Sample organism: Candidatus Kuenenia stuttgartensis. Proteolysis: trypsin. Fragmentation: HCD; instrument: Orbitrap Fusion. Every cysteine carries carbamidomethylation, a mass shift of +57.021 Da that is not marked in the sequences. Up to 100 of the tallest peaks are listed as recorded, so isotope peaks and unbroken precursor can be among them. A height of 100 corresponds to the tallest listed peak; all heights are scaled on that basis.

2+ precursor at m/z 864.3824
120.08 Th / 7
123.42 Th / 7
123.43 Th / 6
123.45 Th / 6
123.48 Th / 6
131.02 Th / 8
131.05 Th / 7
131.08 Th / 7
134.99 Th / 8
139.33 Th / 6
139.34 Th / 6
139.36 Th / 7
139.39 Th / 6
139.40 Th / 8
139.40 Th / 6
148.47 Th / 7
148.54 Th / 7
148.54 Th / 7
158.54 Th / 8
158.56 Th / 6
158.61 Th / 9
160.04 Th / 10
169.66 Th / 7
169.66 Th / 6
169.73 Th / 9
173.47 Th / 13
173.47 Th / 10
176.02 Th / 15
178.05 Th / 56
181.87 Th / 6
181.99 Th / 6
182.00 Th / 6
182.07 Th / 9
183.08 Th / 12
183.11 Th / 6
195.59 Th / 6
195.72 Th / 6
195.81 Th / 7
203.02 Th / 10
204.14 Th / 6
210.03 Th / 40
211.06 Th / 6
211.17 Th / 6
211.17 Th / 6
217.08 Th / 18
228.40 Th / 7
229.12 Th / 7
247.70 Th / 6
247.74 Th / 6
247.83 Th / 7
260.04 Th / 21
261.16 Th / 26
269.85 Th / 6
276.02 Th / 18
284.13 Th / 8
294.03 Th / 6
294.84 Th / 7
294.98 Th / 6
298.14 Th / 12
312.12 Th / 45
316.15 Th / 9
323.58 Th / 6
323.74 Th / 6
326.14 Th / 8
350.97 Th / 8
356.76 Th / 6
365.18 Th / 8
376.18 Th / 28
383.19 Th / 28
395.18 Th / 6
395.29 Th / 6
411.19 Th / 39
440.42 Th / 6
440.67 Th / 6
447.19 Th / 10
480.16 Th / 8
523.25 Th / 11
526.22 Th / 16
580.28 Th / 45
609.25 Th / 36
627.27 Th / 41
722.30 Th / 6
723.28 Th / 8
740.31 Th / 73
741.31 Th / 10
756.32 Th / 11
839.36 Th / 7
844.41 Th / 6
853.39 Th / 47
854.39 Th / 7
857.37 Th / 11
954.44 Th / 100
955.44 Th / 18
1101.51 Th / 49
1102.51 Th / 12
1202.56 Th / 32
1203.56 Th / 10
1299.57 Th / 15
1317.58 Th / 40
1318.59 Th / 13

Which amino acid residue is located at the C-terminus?
K, lysine.

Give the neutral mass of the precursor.
1726.750 Da, which is the difference m/z − 1.00728 multiplied by 2.

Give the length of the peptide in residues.
Residues: 16.

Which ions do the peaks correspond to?
* 204.14 = y2 +GK
* 261.16 = y3 +G
* 376.18 = y4 +D
* 523.25 = y5 +F
* 580.28 = y6 +G
* 740.31 = y7 +C
* 853.39 = y8 +L
* 954.44 = y9 +T
* 1101.51 = y10 +F
* 1202.56 = y11 +T
* 1317.58 = y12 +D
* 183.08 = b2 +[-17.0265]-QA
* 312.12 = b3 +E
* 411.19 = b4 +V
* 526.22 = b5 +D
* 627.27 = b6 +T
* 722.30 = y7-H2O
* 723.28 = y7-NH3
* 1299.57 = y12-H2O
* 609.25 = b6-H2O
* 756.32 = b7-H2O
* 857.37 = b8-H2O
* 284.13 = a3
* 383.19 = a4
* 217.08 = internal-DT
* 229.12 = internal-EV
* 298.14 = internal-VDT-H2O
* 316.15 = internal-VDT
* 480.16 = internal-CGFD
* 120.08 = imm. F
* 741.31 = y7 isotope
* 854.39 = y8 isotope
* 955.44 = y9 isotope
* 1102.51 = y10 isotope
* 1203.56 = y11 isotope
* 1318.59 = y12 isotope

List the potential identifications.
[-17.0265]-QAEVDTFTLCGFDGGK - 0.99

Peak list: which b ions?
b2, b3, b4, b5 and b6.

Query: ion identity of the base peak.
That peak, m/z 954.44, is y9: the last 9 residues (TLCGFDGGK), charge 1+.